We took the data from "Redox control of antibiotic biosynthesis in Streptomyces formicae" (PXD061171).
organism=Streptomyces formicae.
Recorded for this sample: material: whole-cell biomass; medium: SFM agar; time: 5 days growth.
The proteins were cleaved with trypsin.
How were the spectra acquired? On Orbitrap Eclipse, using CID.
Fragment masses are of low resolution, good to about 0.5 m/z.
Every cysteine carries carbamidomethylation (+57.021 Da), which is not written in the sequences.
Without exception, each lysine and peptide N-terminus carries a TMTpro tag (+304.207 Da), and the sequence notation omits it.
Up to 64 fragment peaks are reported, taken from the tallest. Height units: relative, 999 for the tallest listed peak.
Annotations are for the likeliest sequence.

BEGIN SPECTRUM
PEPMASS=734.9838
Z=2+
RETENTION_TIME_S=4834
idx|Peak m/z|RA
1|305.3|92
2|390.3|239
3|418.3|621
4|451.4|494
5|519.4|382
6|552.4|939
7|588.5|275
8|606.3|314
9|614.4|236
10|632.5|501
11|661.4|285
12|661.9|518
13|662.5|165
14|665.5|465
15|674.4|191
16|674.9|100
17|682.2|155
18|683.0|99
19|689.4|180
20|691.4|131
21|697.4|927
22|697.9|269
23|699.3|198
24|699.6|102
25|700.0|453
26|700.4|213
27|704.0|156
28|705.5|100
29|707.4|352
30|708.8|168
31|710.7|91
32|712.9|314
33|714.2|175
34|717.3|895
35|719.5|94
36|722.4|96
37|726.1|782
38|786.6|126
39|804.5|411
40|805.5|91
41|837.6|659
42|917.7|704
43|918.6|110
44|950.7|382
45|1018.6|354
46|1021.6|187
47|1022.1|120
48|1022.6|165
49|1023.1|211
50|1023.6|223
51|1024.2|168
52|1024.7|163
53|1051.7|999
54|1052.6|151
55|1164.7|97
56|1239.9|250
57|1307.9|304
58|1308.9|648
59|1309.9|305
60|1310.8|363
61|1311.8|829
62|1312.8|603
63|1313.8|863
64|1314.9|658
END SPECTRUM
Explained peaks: [(451.4, "y1"), (552.4, "y2"), (665.5, "y3"), (837.6, "y5"), (950.7, "y6"), (1051.7, "y7"), (418.3, "b1"), (519.4, "b2"), (632.5, "b3"), (804.5, "b5"), (917.7, "b6"), (1018.6, "b7"), (719.5, "y4-17"), (614.4, "b3-18"), (786.6, "b5-18"), (390.3, "a1"), (726.1, "precursor-18^2"), (805.5, "b5 iso1"), (918.6, "b6 iso1"), (1052.6, "y7 iso1")]
Candidates, best first:
* LTLTAITK - firm, 99%
Modifications: only the fixed ones; Chemical formula: C55[13C]14H123N11[15N]4O18; Precursor error: +0.6 ppm; Explained intensity: 40%; Order not shown by the fragments: T4-A5